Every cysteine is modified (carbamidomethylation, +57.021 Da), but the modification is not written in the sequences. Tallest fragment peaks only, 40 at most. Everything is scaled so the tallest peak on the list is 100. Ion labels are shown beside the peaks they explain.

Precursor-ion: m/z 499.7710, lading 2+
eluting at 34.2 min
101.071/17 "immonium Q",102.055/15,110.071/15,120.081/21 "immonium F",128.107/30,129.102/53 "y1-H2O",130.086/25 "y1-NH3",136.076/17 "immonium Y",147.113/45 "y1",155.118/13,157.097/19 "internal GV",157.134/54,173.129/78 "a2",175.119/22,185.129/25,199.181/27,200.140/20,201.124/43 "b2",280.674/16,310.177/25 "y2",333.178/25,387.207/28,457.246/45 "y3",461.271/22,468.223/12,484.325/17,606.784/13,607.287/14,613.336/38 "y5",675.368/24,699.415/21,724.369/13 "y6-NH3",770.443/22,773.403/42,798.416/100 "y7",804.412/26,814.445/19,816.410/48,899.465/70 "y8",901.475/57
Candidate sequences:
  VTGQGVFYK, probability 99%
Elemental formula: C47H71N11O13
Monoisotopic mass: 997.5233 Da
Precursor mass error: +4.2 ppm
Bonds covered: 6 of 8
Measured neutral mass: 997.527 Da
Order not shown by the fragments: G3-Q4, G5-V6

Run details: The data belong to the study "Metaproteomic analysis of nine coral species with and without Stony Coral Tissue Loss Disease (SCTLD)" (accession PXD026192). Sample details: organism: Diploria labyrinthiformis; material: coral nubbin (tissue with skeleton). The protease used was trypsin. Run on Orbitrap Fusion Lumos.